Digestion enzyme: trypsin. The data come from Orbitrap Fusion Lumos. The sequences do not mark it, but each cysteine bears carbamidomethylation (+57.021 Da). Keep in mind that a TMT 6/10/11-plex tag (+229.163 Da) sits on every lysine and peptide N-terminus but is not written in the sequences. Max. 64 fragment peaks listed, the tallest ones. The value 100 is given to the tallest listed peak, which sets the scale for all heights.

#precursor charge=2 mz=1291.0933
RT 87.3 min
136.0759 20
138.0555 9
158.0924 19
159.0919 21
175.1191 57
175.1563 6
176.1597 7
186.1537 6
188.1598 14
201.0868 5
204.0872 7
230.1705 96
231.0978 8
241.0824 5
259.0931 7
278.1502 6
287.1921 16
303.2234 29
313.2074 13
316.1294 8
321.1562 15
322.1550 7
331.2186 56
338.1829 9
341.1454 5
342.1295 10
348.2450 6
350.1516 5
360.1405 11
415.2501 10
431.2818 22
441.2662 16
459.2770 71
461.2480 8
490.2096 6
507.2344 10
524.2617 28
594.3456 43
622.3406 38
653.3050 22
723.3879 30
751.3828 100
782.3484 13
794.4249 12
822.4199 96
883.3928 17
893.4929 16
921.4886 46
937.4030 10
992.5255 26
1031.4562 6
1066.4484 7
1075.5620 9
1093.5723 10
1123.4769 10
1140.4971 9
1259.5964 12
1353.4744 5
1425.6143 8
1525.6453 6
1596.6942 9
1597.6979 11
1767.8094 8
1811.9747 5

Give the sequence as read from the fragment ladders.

The precursor m/z of 1291.0933 at charge 2+ translates to a neutral mass of 2580.172 Da.

In the y series, reading runs from the C-terminus and begins at water plus a proton (19.018):
y1 175.1191: +156.1013 = R
y2 338.1829: +163.0638 = Y
y3 524.2617: +186.0788 = W
y4 653.3050: +129.0433 = E
y5 782.3484: +129.0434 = E
y6 883.3928: +101.0444 = T
y8 1140.4971: +257.1043 = tentatively A + W, or E + Q, order unknown
From the last y ion to the intact peptide (MH+): 1440.68 = residues not identified by this step

b series read N-terminus first; origin at a proton (1.007):
b1 331.2186: +330.2113 = T with the terminal +229.16
b2 459.2770: +128.0584 = Q
b3 622.3406: +163.0636 = Y
b4 751.3828: +129.0422 = E
b5 822.4199: +71.0371 = A
b6 921.4886: +99.0687 = V
b7 992.5255: +71.0369 = A
b8 1093.5723: +101.0468 = T

From b 1093.5723, y 1140.4971 and the neutral mass: 348.12 = residues not identified by this step

So far the sequence reads TQYEAVAT<gap 348.12><gap 257.1043>TEEWYR, with masses in place of the unread parts.

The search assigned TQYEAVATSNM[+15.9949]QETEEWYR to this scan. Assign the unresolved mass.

- SNM[+15.9949]: calculated 348.110, observed 348.12
- QE: calculated 257.101, observed 257.1043
Whole peptide: calculated 2580.164 Da, measured 2580.172.

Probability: 0.99
Annotated peaks:
136.0759 → imm(Y)
158.0924 → y(1)-NH3
159.0919 → imm(W)
175.1191 → y(1)
201.0868 → int(EA)
230.1705 → whole tag
231.0978 → int(ET)
241.0824 → int(EE-H2O)
259.0931 → int(EE)
303.2234 → a(1)
316.1294 → int(EW)
321.1562 → y(2)-NH3
322.1550 → int(WY-CO)
331.2186 → b(1)
338.1829 → y(2)
342.1295 → int(ETE-H2O)
350.1516 → int(WY)
360.1405 → int(ETE)
431.2818 → a(2)
441.2662 → b(2)-H2O
459.2770 → b(2)
507.2344 → y(3)-NH3
524.2617 → y(3)
594.3456 → a(3)
622.3406 → b(3)
653.3050 → y(4)
723.3879 → a(4)
751.3828 → b(4)
782.3484 → y(5)
794.4249 → a(5)
822.4199 → b(5)
883.3928 → y(6)
893.4929 → a(6)
921.4886 → b(6)
992.5255 → b(7)
1075.5620 → b(8)-H2O
1093.5723 → b(8)
1123.4769 → y(8)-NH3
1140.4971 → y(8)
1596.6942 → y(13)-CH4SO
1597.6979 → y(13)-CH4SO M+1